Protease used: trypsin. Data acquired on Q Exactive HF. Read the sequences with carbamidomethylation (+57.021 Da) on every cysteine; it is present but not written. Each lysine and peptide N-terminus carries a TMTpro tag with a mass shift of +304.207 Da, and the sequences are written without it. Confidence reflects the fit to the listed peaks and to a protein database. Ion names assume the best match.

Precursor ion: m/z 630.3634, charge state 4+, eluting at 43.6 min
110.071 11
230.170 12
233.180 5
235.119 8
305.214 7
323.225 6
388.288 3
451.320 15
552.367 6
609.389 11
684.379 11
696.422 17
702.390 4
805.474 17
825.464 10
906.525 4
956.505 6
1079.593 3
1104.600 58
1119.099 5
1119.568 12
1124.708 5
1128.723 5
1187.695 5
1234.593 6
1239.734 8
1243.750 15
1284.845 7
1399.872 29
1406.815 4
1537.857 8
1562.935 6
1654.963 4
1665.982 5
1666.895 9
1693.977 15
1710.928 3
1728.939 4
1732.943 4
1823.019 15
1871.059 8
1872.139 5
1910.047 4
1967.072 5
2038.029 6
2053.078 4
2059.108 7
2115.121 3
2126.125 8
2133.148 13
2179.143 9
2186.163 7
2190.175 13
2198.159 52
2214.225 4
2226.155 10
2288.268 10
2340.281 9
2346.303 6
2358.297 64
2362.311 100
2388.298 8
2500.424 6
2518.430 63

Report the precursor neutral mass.
The expression (m/z − 1.00728) × 4 evaluates to 2517.424 Da.

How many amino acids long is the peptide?
The peptide is 11 residues long.

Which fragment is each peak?
y_1 451.320 | y_2 552.367 | y_3 609.389 | y_4 696.422 | y_5 825.464 | y_6 956.505 | y_7 1119.568 | y_8 1234.593 | b_3 1284.845 | b_4 1399.872 | b_5 1562.935 | b_6 1693.977 | b_7 1823.019 | b_8 1910.047 | b_9 1967.072 | a_6 1665.982 | parent 2518.430 | intact tag 305.214

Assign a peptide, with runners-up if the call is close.
KKDDYMESGTK 99%